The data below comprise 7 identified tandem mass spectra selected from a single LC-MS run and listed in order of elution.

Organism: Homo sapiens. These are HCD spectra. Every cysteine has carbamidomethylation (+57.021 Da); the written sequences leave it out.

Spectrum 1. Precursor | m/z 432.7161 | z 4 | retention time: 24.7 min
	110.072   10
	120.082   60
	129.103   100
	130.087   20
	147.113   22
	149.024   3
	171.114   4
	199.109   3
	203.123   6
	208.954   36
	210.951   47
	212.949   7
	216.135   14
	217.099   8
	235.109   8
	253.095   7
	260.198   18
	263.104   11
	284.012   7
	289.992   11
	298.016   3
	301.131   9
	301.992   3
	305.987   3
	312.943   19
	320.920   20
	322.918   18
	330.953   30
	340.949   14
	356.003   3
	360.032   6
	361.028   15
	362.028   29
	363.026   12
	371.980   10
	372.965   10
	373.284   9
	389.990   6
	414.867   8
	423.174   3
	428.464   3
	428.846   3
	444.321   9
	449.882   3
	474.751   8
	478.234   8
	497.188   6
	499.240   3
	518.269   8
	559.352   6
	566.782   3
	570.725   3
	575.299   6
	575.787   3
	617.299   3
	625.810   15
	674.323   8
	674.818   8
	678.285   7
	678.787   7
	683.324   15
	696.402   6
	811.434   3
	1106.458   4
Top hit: SKFDTNSHN(deam)HDALLK
Confidence in the match: confident, 99%
Molecular formula: C74H114N22O26; Mass error: +4.5 ppm; Share of listed intensity explained: 48%
Assigned peaks: immonium H at 110.07, immonium F at 120.08, y1-H2O+ at 129.10, y1-NH3+ at 130.09, y1+ at 147.11, b2-NH3+ at 199.11, b2+ at 216.14, y2+ at 260.20, y3+ at 373.28, parent-NH3++++ at 428.46, b11+++ at 428.85, y4+ at 444.32, y8++ at 474.75, b4+ at 478.23, y9++ at 518.27, y5+ at 559.35, y10-NH3++ at 566.78, y11-NH3++ at 617.30, y11++ at 625.81, y12-H2O++ at 674.32, y12-NH3++ at 674.82, b12++ at 678.29, b12++ isotope at 678.79, y12++ at 683.32, y6+ at 696.40, y7+ at 811.43

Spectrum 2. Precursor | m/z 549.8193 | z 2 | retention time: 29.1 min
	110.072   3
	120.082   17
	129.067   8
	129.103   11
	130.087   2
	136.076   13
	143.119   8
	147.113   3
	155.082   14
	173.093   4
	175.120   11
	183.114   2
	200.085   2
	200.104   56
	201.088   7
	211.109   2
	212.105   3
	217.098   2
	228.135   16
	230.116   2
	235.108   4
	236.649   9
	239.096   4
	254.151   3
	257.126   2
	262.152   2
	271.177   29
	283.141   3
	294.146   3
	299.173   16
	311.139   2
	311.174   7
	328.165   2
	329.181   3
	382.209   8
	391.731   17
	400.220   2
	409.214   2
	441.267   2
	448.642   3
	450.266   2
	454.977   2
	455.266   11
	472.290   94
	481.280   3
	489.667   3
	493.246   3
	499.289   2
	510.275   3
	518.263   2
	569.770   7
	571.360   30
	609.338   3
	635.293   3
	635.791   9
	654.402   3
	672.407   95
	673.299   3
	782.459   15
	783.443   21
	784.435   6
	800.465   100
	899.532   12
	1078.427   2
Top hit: AGAVQTVPLSR
Confidence in the match: confident, 99%
Molecular formula: C47H83N15O15; Mass error: +4.3 ppm; Share of listed intensity explained: 76%
Assigned peaks: b2+ at 129.07, y1+ at 175.12, b3+ at 200.10, QT-H2O internal at 212.11, VQ internal at 228.14, QT internal at 230.12, y2+ at 262.15, a4+ at 271.18, b4+ at 299.17, VQT-H2O internal at 311.17, VQT internal at 329.18, y7-H2O++ at 391.73, AVQT internal at 400.22, y8-H2O++ at 441.27, y8++ at 450.27, y4-NH3+ at 455.27, y4+ at 472.29, b6-H2O+ at 510.28, y5+ at 571.36, b7-H2O+ at 609.34, y6-H2O+ at 654.40, y6+ at 672.41, y7-H2O+ at 782.46, y7-NH3+ at 783.44, y7+ at 800.47, y8+ at 899.53

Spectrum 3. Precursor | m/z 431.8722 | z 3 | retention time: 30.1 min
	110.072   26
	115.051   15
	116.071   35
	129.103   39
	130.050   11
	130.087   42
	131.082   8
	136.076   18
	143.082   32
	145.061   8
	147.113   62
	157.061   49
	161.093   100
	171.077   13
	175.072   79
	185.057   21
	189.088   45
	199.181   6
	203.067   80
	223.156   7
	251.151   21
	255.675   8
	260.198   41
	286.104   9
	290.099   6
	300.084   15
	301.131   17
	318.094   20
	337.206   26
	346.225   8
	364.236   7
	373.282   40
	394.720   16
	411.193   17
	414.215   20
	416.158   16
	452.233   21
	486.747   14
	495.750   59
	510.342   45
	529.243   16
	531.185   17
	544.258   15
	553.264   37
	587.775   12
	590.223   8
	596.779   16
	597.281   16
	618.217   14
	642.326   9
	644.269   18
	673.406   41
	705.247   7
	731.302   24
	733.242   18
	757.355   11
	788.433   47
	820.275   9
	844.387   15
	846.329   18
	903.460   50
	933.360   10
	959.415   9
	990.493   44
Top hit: TSDSDDYHLLK
Confidence in the match: confident, 99%
Molecular formula: C55H84N14O22; Mass error: +4.9 ppm; Share of listed intensity explained: 78%
Assigned peaks: immonium H at 110.07, y1-H2O+ at 129.10, y1-NH3+ at 130.09, immonium Y at 136.08, y1+ at 147.11, a2+ at 161.09, b2-H2O+ at 171.08, SD-CO internal at 175.07, SD-H2O internal at 185.06, b2+ at 189.09, SD internal at 203.07, HL-CO internal at 223.16, HL internal at 251.15, y4++ at 255.68, y2+ at 260.20, b3-H2O+ at 286.10, SDS internal at 290.10, DSD-H2O internal at 300.08, YH internal at 301.13, DSD internal at 318.09, y5++ at 337.21, HLL internal at 364.24, y3+ at 373.28, y6++ at 394.72, YHL internal at 414.22, DYH internal at 416.16, y7++ at 452.23, y8-H2O++ at 486.75, y8++ at 495.75, y4+ at 510.34, DYHL internal at 529.24, DDYH internal at 531.19, y9-H2O++ at 544.26, y9++ at 553.26, y10-H2O++ at 587.78, y10++ at 596.78, y10++ isotope at 597.28, y5+ at 673.41, y6+ at 788.43, y7+ at 903.46, y8+ at 990.49

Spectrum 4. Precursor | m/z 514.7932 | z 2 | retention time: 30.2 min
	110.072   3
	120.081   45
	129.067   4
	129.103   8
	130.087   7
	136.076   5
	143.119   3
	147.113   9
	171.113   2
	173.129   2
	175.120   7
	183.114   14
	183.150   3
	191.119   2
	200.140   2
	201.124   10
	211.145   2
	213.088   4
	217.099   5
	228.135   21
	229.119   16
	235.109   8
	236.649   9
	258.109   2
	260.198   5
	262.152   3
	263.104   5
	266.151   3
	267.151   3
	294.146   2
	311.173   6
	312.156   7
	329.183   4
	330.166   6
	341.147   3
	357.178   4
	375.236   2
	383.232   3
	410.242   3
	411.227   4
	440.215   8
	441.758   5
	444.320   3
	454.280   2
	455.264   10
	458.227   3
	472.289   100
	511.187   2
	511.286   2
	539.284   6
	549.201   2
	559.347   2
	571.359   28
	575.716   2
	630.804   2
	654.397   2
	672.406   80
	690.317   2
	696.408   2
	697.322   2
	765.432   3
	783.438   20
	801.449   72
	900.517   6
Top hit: GAVQ(deam)TVPLSR
Confidence in the match: confident, 99%
Molecular formula: C44H77N13O15; Mass error: +5.5 ppm; Share of listed intensity explained: 73%
Assigned peaks: b2+ at 129.07, AV-CO internal at 143.12, AV internal at 171.11, TV-CO internal at 173.13, y1+ at 175.12, TV-H2O internal at 183.11, PL-CO internal at 183.15, a3+ at 200.14, TV internal at 201.12, PL internal at 211.15, b3+ at 228.14, VQ(deam) internal at 229.12, y2+ at 262.15, VQ(deam)T-H2O internal at 312.16, a4+ at 329.18, VQ(deam)T internal at 330.17, b4+ at 357.18, y3+ at 375.24, b5-H2O+ at 440.22, y8-H2O++ at 441.76, y4-H2O+ at 454.28, y4-NH3+ at 455.26, b5+ at 458.23, y4+ at 472.29, b6-H2O+ at 539.28, y5+ at 571.36, y6-H2O+ at 654.40, y6+ at 672.41, y7-H2O+ at 783.44, y7+ at 801.45, y8+ at 900.52

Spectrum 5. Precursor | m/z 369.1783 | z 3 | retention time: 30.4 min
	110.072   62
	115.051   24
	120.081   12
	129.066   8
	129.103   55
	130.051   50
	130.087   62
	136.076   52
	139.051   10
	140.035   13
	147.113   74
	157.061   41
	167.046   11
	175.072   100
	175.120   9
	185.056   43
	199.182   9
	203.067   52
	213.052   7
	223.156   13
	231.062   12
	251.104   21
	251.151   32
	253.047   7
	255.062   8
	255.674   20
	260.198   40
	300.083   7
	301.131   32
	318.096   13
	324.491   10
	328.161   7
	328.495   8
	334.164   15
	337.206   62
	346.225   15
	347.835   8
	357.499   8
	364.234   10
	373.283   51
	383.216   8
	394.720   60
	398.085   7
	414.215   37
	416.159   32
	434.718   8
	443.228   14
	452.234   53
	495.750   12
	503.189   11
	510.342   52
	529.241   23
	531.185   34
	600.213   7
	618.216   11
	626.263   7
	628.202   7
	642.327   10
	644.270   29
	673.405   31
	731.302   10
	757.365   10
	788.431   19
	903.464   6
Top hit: DSDDYHLLK
Confidence in the match: confident, 99%
Molecular formula: C48H72N12O18; Mass error: +3.9 ppm; Share of listed intensity explained: 73%
Assigned peaks: immonium H at 110.07, y1-H2O+ at 129.10, y1-NH3+ at 130.09, immonium Y at 136.08, y1+ at 147.11, a2+ at 175.07, b2-H2O+ at 185.06, b2+ at 203.07, HL-CO internal at 223.16, DD internal at 231.06, HL internal at 251.15, y4++ at 255.67, y2+ at 260.20, b3-H2O+ at 300.08, YH internal at 301.13, b3+ at 318.10, y5++ at 337.21, HLL internal at 364.23, y3+ at 373.28, y6++ at 394.72, YHL internal at 414.22, DYH internal at 416.16, y7-H2O++ at 443.23, y7++ at 452.23, y8++ at 495.75, y4+ at 510.34, DYHL internal at 529.24, DDYH internal at 531.19, y5+ at 673.41, y6+ at 788.43, y7+ at 903.46

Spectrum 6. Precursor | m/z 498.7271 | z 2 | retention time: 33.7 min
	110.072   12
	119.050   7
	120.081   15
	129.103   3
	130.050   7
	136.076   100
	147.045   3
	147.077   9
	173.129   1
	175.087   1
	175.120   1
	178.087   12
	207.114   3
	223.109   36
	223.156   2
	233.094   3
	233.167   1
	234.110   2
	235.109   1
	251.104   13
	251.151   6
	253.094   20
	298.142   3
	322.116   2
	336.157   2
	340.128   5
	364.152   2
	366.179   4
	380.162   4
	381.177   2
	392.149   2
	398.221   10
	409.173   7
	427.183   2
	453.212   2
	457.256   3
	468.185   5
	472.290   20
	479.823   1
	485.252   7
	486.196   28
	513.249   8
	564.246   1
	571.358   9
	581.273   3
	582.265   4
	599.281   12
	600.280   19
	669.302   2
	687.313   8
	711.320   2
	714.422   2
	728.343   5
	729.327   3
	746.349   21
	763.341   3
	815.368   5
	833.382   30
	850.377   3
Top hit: YSFLHDSQ
Confidence in the match: confident, 99%
Molecular formula: C45H61N11O15; Mass error: +4.8 ppm; Share of listed intensity explained: 76%
Assigned peaks: immonium H at 110.07, immonium F at 120.08, y1-NH3+ at 130.05, immonium Y at 136.08, y1+ at 147.08, SF-CO internal at 207.11, a2+ at 223.11, LH-CO internal at 223.16, b2-H2O+ at 233.09, y2+ at 234.11, SF internal at 235.11, b2+ at 251.10, LH internal at 251.15, HD internal at 253.09, HDS-H2O internal at 322.12, HDS internal at 340.13, LHD internal at 366.18, b3-H2O+ at 380.16, FLH internal at 398.22, LHDS internal at 453.21, y4-H2O+ at 468.19, SFLH internal at 485.25, y4+ at 486.20, FLHD internal at 513.25, y5-H2O+ at 581.27, y5+ at 599.28, y6-H2O+ at 728.34, y6-NH3+ at 729.33, y6+ at 746.35, b6+ at 763.34, y7-H2O+ at 815.37, y7+ at 833.38, b7+ at 850.38

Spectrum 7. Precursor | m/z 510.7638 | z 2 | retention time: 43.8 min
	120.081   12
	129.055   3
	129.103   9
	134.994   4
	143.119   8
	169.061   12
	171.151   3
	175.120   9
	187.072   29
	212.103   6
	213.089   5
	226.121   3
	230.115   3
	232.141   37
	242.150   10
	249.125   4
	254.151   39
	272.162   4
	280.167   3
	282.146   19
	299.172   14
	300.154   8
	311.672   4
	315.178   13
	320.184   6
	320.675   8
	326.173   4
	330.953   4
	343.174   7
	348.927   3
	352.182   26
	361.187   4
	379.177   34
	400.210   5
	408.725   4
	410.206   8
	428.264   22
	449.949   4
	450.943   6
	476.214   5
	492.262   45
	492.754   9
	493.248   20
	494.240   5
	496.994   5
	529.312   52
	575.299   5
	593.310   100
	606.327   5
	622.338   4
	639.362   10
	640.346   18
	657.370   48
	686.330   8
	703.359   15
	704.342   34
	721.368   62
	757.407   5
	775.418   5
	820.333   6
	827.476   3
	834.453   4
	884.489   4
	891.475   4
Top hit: EGIQTLM(ox)GR
Confidence in the match: confident, 99%
Molecular formula: C41H73N13O15S; Mass error: +5.9 ppm; Share of listed intensity explained: 71%
Assigned peaks: b2-H2O+ at 169.06, y1+ at 175.12, b2+ at 187.07, QT-H2O internal at 212.10, QT internal at 230.12, y2+ at 232.14, IQ internal at 242.15, a3+ at 272.16, b3-H2O+ at 282.15, GIQ internal at 299.17, b3+ at 300.15, y3-CH4SO+ at 315.18, y6-H2O++ at 352.18, y6++ at 361.19, y3+ at 379.18, y7-H2O++ at 408.73, b4-H2O+ at 410.21, y4-CH4SO+ at 428.26, y4+ at 492.26, y5-CH4SO+ at 529.31, y5-H2O+ at 575.30, y5+ at 593.31, y6-CH4SO+ at 657.37, y6-H2O+ at 703.36, y6-NH3+ at 704.34, y6+ at 721.37, y8-CH4SO+ at 827.48, y7+ at 834.45, y8+ at 891.48